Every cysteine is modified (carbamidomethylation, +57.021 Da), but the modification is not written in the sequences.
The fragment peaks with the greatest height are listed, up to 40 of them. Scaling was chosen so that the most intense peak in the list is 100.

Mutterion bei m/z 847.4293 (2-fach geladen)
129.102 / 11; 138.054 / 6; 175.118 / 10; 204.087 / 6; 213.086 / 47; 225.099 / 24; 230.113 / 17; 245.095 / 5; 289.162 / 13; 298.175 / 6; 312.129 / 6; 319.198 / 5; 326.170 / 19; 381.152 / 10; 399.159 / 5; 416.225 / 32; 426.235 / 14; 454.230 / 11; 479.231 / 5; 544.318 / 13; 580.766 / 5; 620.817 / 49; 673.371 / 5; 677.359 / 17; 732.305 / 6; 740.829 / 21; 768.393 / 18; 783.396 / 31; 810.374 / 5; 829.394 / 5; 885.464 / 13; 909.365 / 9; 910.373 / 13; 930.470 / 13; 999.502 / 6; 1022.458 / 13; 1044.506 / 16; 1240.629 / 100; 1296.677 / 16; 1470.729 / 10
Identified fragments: 175.118 = y1 | 416.225 = y4 | 544.318 = y5 | 930.470 = y8 | 1044.506 = y9 | 1240.629 = y11 | 620.817 = y11++ | 677.359 = y12++ | 783.396 = y14++ | 454.230 = b5 | 426.235 = a5 | 213.086 = internal PD | 326.170 = internal PDL
Sequences that fit:
1) GAPDLPVNQEEKPGSR (prob. 0.99)
PTMs: none | Formula: C71H116N22O26 | Monoisotopic mass: 1692.8431 Da | Error: +0.6 ppm | Share of listed intensity explained: 59% | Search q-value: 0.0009 | Taxon: Mus musculus | Residues whose order the peaks leave open: G1-A2, P3-D4, P6-V7, Q9-E11, P13-S15

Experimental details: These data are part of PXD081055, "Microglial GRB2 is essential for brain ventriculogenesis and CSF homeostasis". Organism of origin: Mus musculus. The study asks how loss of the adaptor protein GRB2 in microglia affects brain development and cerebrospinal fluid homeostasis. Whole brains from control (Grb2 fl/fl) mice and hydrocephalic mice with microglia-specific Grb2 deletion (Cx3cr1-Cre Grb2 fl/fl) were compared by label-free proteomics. Experimental condition: material: whole brain; genotype: microglia-specific Grb2 knockout (Cx3cr1-Cre Grb2 fl/fl); health: hydrocephalus. enzyme=trypsin. The measurements used Q Exactive Plus as the mass spectrometer and HCD for fragmentation.